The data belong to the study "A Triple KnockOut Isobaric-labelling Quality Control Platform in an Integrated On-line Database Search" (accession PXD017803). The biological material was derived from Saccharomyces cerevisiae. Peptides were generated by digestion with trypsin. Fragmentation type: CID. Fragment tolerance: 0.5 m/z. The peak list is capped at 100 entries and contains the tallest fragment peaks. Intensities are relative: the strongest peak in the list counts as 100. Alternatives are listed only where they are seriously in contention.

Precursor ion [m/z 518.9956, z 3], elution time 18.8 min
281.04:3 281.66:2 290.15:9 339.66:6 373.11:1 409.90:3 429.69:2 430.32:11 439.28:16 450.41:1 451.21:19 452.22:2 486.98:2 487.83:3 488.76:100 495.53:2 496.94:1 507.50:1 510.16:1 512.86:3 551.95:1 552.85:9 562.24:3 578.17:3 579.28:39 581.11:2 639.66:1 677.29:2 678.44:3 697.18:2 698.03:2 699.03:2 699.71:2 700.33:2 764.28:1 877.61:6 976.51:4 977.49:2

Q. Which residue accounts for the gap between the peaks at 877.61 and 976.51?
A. That is a gap of 98.90, so it matches valine (V) (residue mass 99.07).

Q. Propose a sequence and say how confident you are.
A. (+304.21)-GTTLSLVQK(+304.21)
Chance of being right: 0.99

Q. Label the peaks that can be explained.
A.
290.15 y2++
430.32 b6-H2O++
439.28 b6++
451.21 y1
452.22 y1 iso1
488.76 b7++
552.85 b8++
562.24 y2-NH3
579.28 y2
678.44 y3
877.61 b6
976.51 b7
977.49 b7 iso1

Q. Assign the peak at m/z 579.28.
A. The ion at m/z 579.28 is y2, corresponding to the last 2 residues (QK), charge 1+.

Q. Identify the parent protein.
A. Single-stranded DNA-binding protein RIM1, mitochondrial (RIM1, P32445), residues 103 to 111.